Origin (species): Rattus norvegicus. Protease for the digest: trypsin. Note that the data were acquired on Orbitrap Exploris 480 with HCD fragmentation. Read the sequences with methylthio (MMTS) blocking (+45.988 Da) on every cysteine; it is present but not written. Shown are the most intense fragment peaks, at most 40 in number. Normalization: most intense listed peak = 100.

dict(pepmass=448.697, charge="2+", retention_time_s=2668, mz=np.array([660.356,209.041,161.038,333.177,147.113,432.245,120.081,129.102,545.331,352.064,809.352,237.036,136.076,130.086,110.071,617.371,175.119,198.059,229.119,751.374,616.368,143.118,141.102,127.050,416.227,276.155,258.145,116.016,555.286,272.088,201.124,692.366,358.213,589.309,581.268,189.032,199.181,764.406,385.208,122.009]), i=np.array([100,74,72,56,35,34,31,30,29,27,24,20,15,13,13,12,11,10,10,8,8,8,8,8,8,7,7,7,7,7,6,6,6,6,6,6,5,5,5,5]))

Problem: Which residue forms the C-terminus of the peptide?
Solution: Lysine, symbol K.

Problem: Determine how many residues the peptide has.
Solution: It contains 8 residues.

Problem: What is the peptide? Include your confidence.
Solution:
* SCDLVGEK, 0.99

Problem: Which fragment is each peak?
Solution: 129.102: y1-H2O+, 130.086: y1-NH3+, 147.113: y1+, 201.124: internal DL-CO, 209.041: a2+, 229.119: internal DL, 237.036: b2+, 258.145: y2-H2O+, 276.155: y2+, 333.177: y3+, 352.064: b3+, 385.208: internal DLVG, 432.245: y4+, 545.331: y5+, 660.356: y6+, 809.352: y7+